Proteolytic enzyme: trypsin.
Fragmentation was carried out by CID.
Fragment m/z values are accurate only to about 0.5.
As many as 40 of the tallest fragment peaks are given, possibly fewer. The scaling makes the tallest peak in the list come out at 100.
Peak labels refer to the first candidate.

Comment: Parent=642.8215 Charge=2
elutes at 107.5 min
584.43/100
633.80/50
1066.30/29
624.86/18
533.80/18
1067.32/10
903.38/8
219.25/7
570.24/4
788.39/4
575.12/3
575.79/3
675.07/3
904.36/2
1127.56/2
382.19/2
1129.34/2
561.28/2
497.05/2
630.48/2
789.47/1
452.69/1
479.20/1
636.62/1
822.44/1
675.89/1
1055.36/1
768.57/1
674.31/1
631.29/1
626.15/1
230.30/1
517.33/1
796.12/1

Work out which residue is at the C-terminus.
Valine (V)

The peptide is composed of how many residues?
9 residues.

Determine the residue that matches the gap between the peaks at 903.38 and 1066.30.
The gap equals 162.92 and corresponds to tyrosine (Y), which has a residue mass of 163.06.

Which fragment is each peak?
633.80 (precursor-H2O++), 1066.30 (b7+), 1067.32 (b7+ iso1), 903.38 (b6+), 219.25 (y2+), 788.39 (b5+), 675.07 (b4+), 904.36 (b6+ iso1), 382.19 (y3+), 789.47 (b5+ iso1), 675.89 (b4+ iso1)

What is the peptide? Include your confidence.
(tmt)-MNAELDYTV - 99%

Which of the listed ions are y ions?
y2 and y3.

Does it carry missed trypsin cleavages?
Zero.

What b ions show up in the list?
b4, b5, b6 and b7.

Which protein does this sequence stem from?
Glycolipid transfer protein (Gltp, Q9JL62, Mus musculus), residues 201 to 209.